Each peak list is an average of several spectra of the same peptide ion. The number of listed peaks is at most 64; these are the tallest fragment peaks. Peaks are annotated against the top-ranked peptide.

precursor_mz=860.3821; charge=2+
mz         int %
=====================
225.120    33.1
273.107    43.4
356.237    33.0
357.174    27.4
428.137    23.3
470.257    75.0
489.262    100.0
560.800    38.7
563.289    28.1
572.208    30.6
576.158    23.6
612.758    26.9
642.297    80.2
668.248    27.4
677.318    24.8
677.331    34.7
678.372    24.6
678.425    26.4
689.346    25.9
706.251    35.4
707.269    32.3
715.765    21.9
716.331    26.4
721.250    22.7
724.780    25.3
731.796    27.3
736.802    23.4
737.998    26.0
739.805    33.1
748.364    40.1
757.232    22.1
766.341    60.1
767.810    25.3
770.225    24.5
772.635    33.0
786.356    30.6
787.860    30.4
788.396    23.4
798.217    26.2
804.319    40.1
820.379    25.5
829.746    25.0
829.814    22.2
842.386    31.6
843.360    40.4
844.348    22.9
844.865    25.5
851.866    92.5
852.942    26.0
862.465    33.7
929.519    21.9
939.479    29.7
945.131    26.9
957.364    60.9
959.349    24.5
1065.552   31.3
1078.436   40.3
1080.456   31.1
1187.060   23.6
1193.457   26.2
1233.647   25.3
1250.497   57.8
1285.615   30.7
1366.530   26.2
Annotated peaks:
| m/z | ion |
|---|---|
| 563.289 | y5+ |
| 677.331 | y7+ |
| 1078.436 | y11+ |
| 1193.457 | y12+ |
| 1250.497 | y13+ |
| 739.805 | y15++ |
| 470.257 | b4+ |
| 642.297 | b6+ |
| 225.120 | b2-NH3+ |
| 851.866 | parent-NH3++ |
| 357.174 | internal-QLD |
Peptide call: LQLDGDGDNDGGGPFSR
Confidence: high
PTMs: none | Molecular formula: C70H106N22O29 | Intensity explained: 24% | Backbone bonds with an ion: 6 of 16 | Residues the ladder does not order: L1-Q2, L3-D4, G7-D10, G13-R17

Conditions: The sample was taken from Zea mays. Fragmentation mode: CID.